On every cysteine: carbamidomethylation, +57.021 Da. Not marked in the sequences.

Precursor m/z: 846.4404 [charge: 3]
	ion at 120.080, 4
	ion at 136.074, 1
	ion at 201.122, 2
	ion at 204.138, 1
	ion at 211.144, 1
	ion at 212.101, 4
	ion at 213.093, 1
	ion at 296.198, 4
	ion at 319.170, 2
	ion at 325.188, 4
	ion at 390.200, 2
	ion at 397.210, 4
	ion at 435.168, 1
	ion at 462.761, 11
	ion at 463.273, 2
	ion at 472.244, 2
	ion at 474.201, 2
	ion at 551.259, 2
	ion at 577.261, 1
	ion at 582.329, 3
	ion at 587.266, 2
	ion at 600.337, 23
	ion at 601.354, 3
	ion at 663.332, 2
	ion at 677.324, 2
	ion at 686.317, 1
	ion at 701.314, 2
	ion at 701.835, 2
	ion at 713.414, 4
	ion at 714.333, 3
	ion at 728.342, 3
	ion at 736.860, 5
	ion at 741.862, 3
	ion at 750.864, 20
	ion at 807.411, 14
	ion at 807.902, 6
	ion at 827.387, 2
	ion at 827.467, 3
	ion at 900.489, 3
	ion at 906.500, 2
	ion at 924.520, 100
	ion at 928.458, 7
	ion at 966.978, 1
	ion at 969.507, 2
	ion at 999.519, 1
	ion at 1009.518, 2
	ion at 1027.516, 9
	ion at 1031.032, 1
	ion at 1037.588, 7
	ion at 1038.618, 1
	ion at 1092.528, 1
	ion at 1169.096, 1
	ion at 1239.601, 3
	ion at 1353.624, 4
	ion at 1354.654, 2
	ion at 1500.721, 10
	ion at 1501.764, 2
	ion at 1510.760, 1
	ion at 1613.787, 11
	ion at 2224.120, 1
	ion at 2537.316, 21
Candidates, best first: {"VTLYQDAHVPDNFIPNIPLADGK": 0.99}
Modified residues: none
Formula: C116H177N29O35
Monoisotopic mass: 2536.2962 Da
Error: +1.3 ppm
Explained intensity: 85%
Measured neutral mass: 2536.299 Da
Residues the ladder does not order: V1-T2, D6-H8, P10-D11, P18-L19, A20-D21, G22-K23
Labelled peaks:
imm(F): 120.080
imm(Y): 136.074
b2: 201.122
y2: 204.138
IP internal: 211.144
b3-H2O: 296.198
IPN internal: 325.188
y4: 390.200
PLAD internal: 397.210
y9++: 462.761
PDNF internal: 474.201
y6-H2O: 582.329
y6: 600.337
b12++: 677.324
y7: 713.414
b13-H2O++: 741.862
b13++: 750.864
b14++: 807.411
y8: 827.467
y17-H2O++: 900.489
y9-H2O: 906.500
y9: 924.520
b8: 928.458
y18++: 966.978
b17++: 969.507
b9-H2O: 1009.518
b9: 1027.516
y19++: 1031.032
y10: 1037.588
y21++: 1169.096
b11: 1239.601
b12: 1353.624
b13: 1500.721
y14: 1510.760
b14: 1613.787
y20: 2224.120
precursor: 2537.316

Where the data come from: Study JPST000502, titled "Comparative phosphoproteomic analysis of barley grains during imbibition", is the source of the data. Embryos from imbibed half-grains were extracted in 8 M urea, digested with Lys-C and trypsin, and SDB-XC desalted. Phosphopeptides were enriched by HAMMOC titania tips and analysed by LC-MS/MS on a TripleTOF 5600. Conditions of this sample: organism: Hordeum vulgare; strain: Golden Promise; material: embryo; extract: phosphopeptide enrichment (HAMMOC, titania). Protease: trypsin. Instrument: TripleTOF 5600.